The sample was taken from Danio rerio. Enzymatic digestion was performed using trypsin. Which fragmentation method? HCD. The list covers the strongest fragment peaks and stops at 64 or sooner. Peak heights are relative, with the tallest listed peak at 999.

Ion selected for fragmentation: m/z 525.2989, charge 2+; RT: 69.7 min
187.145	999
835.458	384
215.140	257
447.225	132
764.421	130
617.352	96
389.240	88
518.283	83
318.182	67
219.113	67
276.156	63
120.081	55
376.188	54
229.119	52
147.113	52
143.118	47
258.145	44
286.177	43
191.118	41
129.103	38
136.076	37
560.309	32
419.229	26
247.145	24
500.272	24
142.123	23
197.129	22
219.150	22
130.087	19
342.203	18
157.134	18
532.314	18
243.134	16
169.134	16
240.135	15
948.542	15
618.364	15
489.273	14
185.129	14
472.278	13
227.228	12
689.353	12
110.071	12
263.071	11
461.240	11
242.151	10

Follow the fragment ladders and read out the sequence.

The precursor sits at m/z 525.2989 with charge 2+, so the neutral mass is 1048.583 Da.

The y series is read from the C-terminus and starts from water plus a proton (19.018):
y1 147.113: +128.095 = K
y2 276.156: +129.043 = E
y3 389.240: +113.084 = L/I
y4 518.283: +129.043 = E
y5 617.352: +99.069 = V
y6 764.421: +147.069 = F
y7 835.458: +71.037 = A
y8 948.542: +113.084 = L/I
Delta (MH+ - last y): 101.05 = T

b series | from N-terminus | start H+ (1.007):
b2 215.140: +214.133 = perhaps L/I + T (order unknown)
b3 286.177: +71.037 = A
b5 532.314: +246.137 = perhaps F + V (order unknown)

The matched peptide is TLAFVEIEK, calculated mass 1048.580 Da. Note that the steps do not separate L from I.

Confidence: almost certain, 99%
Assignments: 120.081 (Imm-F); 129.103 (y1-H2O); 130.087 (y1-NH3); 147.113 (y1); 157.134 (int(LA-CO)); 185.129 (int(LA)); 187.145 (a2); 191.118 (int(AF-CO)); 197.129 (b2-H2O); 215.140 (b2); 219.113 (int(AF)); 219.150 (int(FV-CO)); 229.119 (int(VE)); 243.134 (int(EI)); 247.145 (int(FV)); 258.145 (y2-H2O); 276.156 (y2); 286.177 (b3); 318.182 (int(AFV)); 342.203 (int(VEI)); 376.188 (int(FVE)); 389.240 (y3); 447.225 (int(AFVE)); 489.273 (int(FVEI)); 500.272 (y4-H2O); 518.283 (y4); 532.314 (b5); 617.352 (y5); 764.421 (y6); 835.458 (y7); 948.542 (y8)